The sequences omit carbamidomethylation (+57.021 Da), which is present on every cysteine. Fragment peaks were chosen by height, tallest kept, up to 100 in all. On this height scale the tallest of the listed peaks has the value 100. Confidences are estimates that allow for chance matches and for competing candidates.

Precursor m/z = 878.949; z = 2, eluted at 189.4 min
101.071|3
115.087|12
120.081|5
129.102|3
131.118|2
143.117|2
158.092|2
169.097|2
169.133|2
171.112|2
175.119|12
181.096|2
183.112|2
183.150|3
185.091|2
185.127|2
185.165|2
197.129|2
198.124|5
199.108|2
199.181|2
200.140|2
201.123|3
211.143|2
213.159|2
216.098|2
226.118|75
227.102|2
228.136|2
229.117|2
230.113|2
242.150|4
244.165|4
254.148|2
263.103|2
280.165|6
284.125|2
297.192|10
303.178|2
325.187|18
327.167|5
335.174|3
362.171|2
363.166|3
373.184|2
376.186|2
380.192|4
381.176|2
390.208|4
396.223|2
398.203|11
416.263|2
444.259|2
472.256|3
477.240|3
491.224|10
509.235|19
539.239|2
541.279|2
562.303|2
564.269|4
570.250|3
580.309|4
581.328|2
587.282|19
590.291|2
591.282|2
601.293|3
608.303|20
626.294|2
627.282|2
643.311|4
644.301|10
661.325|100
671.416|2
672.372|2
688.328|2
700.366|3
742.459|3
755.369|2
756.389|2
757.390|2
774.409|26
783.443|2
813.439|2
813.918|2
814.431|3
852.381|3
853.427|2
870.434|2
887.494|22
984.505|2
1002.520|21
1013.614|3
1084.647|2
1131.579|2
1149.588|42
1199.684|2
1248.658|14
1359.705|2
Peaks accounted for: Imm-Q 101.071; Imm-F 120.081; y1-NH3 158.092; int(TP-CO) 171.112; y1 175.119; int(TP-H2O) 181.096; int(LP-CO) 183.150; int(PS) 185.091; int(PQ-CO) 198.124; int(TP) 199.108; int(QV-CO) 200.140; int(DL-CO) 201.123; int(LP) 211.143; int(SQ) 216.098; int(PQ) 226.118; int(QV) 228.136; int(DL) 229.117; int(FD) 263.103; b3 284.125; y2 303.178; int(PQV) 325.187; int(TPQ) 327.167; int(VFD) 362.171; b4-H2O 363.166; y3-NH3 373.184; int(FDL) 376.186; b4 381.176; y3 390.208; int(ATPQ) 398.203; int(PQVF) 472.256; y4 477.240; b5-H2O 491.224; b5 509.235; y5 564.269; a6 580.309; int(PQVFD) 587.282; b6-H2O 590.291; b6-NH3 591.282; b6 608.303; y6-H2O 643.311; y6-NH3 644.301; y6 661.325; int(PQVFDL) 700.366; b7 755.369; y7-NH3 757.390; y7 774.409; y15-H2O(2+) 814.431; b8-H2O 852.381; prec-NH3(2+) 870.434; y8 887.494; y9-H2O 984.505; y9 1002.520; y10-H2O 1131.579; y10 1149.588; y11 1248.658
Candidate peptides:
* [Gln->pyro-Glu]-QATPQVFDLLPSSSQR - very strong, 99%
Mods: cyclisation to pyroglutamate on the N-terminus | Theoretical neutral mass: 1755.8792 Da | Organism: Homo sapiens | Precursor neutral mass: 1755.883 Da | Stretches of unproven order: Q1-T3

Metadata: Species: Homo sapiens. How were the ions fragmented? By HCD.